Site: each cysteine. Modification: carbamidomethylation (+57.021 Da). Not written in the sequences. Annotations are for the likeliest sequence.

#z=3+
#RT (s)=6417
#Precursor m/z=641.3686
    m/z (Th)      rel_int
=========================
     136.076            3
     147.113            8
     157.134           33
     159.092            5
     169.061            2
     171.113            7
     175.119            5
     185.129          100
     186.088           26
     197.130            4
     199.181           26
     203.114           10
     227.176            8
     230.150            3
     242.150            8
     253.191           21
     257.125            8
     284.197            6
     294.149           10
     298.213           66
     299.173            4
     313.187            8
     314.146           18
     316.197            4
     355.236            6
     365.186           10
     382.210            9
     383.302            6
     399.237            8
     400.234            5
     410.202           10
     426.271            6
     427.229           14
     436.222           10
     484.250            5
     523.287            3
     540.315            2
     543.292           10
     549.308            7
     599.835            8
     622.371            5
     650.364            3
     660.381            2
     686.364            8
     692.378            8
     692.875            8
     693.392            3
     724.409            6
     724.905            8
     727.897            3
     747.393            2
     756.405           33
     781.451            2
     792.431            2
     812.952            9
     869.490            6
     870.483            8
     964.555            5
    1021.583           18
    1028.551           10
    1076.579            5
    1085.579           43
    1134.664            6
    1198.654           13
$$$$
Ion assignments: y1 at 147.113; a2 at 157.134; IG internal at 171.113; b2 at 185.129; GQ internal at 186.088; LI-CO internal at 199.181; LI internal at 227.176; y2-CH4SO at 230.150; QI internal at 242.150; AGQ internal at 257.125; LIG internal at 284.197; y2 at 294.149; b3 at 298.213; GQI internal at 299.173; GAGQ internal at 314.146; ALIG internal at 355.236; y3 at 365.186; y8-NH3^2+ at 427.229; y4 at 436.222; y11^2+ at 543.292; y5 at 549.308; y12^2+ at 599.835; y6-CH4SO at 622.371; y14-CH4SO^2+ at 660.381; y6 at 686.364; y14^2+ at 692.378; y14^2+ iso1 at 692.875; y16-CH4SO^2+ at 724.409; y16-CH4SO^2+ iso1 at 724.905; y15^2+ at 727.897; y16-H2O^2+ at 747.393; y16^2+ at 756.405; y17^2+ at 812.952; y18^2+ at 869.490; y8 at 870.483; y10-CH4SO at 964.555; y11-CH4SO at 1021.583; y10 at 1028.551; y11 at 1085.579; y12-CH4SO at 1134.664; y12 at 1198.654
Likeliest peptide: IALIGAGQIGGTLAHLAAM(ox)K
Est. probability: 0.99
Elemental formula: C85H148N24O24S
Monoisotopic mass: 1921.0819 Da
Precursor error: +1.1 ppm
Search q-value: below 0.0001
Protein match: Malate dehydrogenase (mdh, A1AZH9)
Position in protein: 6-25
Protein's organism: Paracoccus denitrificans

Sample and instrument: Source organism: Paracoccus denitrificans PD1222. The sample was digested using trypsin. The instrument used was Q Exactive.